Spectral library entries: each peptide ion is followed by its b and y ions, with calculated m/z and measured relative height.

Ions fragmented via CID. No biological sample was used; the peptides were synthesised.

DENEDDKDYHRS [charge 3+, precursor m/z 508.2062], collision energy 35
200.109;40 <y3(2+)> / 245.077;80 <b2> / 262.151;10 <y2> / 281.640;250 <y4(2+)> / 339.154;40 <y5(2+)> / 359.120;30 <b3> / 399.210;60 <y3> / 403.201;80 <y6(2+)> / 460.715;120 <y7(2+)> / 481.173;80 <b8(2+)>
488.162;40 <b4> / 518.228;90 <y8(2+)> / 562.273;40 <y4> / 582.749;140 <y9(2+)> / 631.234;230 <b10(2+)> / 639.771;999 <y10(2+)> / 677.300;30 <y5> / 704.292;20 <y11(2+)> / 709.284;130 <b11(2+)> / 718.216;20 <b6>
961.338;80 <b8>

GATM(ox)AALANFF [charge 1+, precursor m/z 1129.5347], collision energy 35
519.223;40 <b6> / 611.319;40 <y5> / 632.307;140 <b7> / 682.356;30 <y6> / 703.344;270 <b8> / 753.393;70 <y7> / 817.387;200 <b9> / 900.428;150 <y8> / 964.456;999 <b10> / 1001.476;60 <y9>

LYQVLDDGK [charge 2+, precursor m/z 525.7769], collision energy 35
204.134;80 <y2> / 217.598;10 <y4(2+)> / 274.140;30 <y5(2+)> / 277.155;320 <b2> / 319.161;100 <y3> / 323.674;10 <y6(2+)> / 387.703;140 <y7(2+)> / 405.213;300 <b3> / 434.188;230 <y4> / 469.235;170 <y8(2+)>
504.282;320 <b4> / 547.272;330 <y5> / 617.366;170 <b5> / 646.341;529 <y6> / 732.393;90 <b6> / 774.399;999 <y7> / 847.420;80 <b7> / 904.441;70 <b8> / 937.463;80 <y8>

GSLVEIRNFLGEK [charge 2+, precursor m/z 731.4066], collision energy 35
258.145;130 <b3> / 276.155;40 <y2> / 333.177;380 <y3> / 357.213;80 <b4> / 432.240;20 <y7(2+)> / 446.261;180 <y4> / 486.256;80 <b5> / 488.782;260 <y8(2+)> / 508.780;40 <b9(2+)> / 553.304;200 <y9(2+)>
565.322;40 <b10(2+)> / 593.329;170 <y5> / 599.340;80 <b6> / 602.838;519 <y10(2+)> / 658.354;110 <b12(2+)> / 659.380;250 <y11(2+)> / 702.896;509 <y12(2+)> / 707.372;230 <y6> / 755.441;180 <b7> / 863.473;390 <y7>
869.484;190 <b8> / 976.557;589 <y8> / 1016.552;410 <b9> / 1105.600;619 <y9> / 1129.636;999 <b10> / 1186.658;370 <b11> / 1204.668;210 <y10> / 1315.700;779 <b12> / 1317.753;60 <y11>

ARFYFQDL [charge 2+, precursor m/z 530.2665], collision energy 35
228.146;110 <b2> / 247.129;559 <y2> / 375.187;210 <y3> / 407.206;130 <b6(2+)> / 464.719;869 <b7(2+)> / 494.748;20 <y7(2+)> / 522.256;879 <y4> / 538.277;300 <b4> / 685.319;400 <y5> / 813.404;999 <b6>
832.388;140 <y6> / 928.431;440 <b7>